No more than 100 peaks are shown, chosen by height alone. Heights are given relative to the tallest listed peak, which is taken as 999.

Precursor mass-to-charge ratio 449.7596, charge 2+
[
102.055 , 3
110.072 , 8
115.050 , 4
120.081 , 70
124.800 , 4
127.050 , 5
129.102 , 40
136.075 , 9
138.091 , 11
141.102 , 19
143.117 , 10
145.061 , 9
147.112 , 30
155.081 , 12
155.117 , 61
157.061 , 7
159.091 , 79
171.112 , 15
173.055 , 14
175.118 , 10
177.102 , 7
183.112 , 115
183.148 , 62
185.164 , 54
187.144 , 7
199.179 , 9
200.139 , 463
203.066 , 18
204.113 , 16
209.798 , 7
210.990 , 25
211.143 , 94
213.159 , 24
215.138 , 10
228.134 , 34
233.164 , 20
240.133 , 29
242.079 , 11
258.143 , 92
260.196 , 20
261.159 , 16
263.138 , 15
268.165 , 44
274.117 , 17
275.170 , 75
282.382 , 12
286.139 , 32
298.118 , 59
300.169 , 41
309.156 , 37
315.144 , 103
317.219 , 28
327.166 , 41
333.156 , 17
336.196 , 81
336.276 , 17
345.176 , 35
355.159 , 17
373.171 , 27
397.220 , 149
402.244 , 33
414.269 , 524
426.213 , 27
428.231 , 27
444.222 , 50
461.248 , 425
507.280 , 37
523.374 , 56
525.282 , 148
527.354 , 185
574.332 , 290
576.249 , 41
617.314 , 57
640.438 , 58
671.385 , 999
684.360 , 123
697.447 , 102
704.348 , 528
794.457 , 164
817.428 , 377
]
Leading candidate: NLPLWQK
Probability: 99%
PTMs: none
Monoisotopic mass: 897.5072 Da
Mass error: -2.9 ppm
Share of listed intensity explained: 45%
Backbone bonds with an ion: 5 of 6
Order not fixed by the main ion series: N1-L2
Matched peaks:
- y1-H2O+, 129.102
- y1+, 147.112
- immonium W, 159.091
- a2+, 200.139
- b2+, 228.134
- y2-NH3+, 258.143
- y2+, 275.170
- y5++, 336.196
- int(PLW), 397.220
- int(LWQ), 428.231
- y3-NH3+, 444.222
- y3+, 461.248
- int(PLWQ), 525.282
- y4+, 574.332
- y5+, 671.385

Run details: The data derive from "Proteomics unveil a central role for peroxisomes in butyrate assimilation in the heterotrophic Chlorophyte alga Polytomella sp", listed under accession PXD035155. The material is from Polytomella sp. SAG 198.80. Sample conditions: strain: SAG 198.80; material: cells; medium: HBP medium with butyrate (1 gC/L); time: exponential growth phase. The protein sample was treated with trypsin for digestion. Note that the instrument was Q Exactive HF.